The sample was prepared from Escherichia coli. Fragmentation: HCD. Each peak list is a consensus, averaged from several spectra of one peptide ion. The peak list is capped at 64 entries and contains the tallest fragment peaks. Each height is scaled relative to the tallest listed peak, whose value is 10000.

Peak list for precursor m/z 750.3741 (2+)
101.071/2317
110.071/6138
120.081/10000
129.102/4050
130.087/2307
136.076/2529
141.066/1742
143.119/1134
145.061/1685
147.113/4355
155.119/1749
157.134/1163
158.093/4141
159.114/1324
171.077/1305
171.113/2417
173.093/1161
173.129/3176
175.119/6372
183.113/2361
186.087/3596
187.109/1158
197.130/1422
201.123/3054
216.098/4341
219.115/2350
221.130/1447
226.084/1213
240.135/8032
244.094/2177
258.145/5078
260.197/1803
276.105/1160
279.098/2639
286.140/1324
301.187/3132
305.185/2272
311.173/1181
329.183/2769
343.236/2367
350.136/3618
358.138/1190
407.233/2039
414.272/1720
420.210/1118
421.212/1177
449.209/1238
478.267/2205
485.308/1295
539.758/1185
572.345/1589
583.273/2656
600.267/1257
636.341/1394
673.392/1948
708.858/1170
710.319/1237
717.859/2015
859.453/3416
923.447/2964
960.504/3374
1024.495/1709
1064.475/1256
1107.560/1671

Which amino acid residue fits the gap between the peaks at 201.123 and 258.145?
Subtraction gives 57.022, which matches the residue mass of glycine (G) (57.021).

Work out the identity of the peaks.
- 147.113: y1 +K
- 260.197: y2 +L
- 407.233: y3 +M(+15.99)
- 478.267: y4 +A
- 636.341: y6 +SA
- 923.447: y9 +GET
- 1024.495: y10 +T
- 201.123: b2 +LS
- 258.145: b3 +G
- 329.183: b4 +A
- 129.102: y1-H2O
- 130.087: y1-NH3
- 343.236: y3-CH4SO
- 414.272: y4-CH4SO
- 485.308: y5-CH4SO
- 572.345: y6-CH4SO
- 673.392: y7-CH4SO
- 859.453: y9-CH4SO
- 960.504: y10-CH4SO
- 1107.560: y11-CH4SO
- 183.113: b2-H2O
- 240.135: b3-H2O
- 311.173: b4-H2O
- 173.129: a2
- 301.187: a4
- 216.098: int SGA
- 120.081: Imm-F

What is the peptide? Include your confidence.
LSGAFTGETSAAM(+15.99)LK
ID confidence: high
Other contenders: none found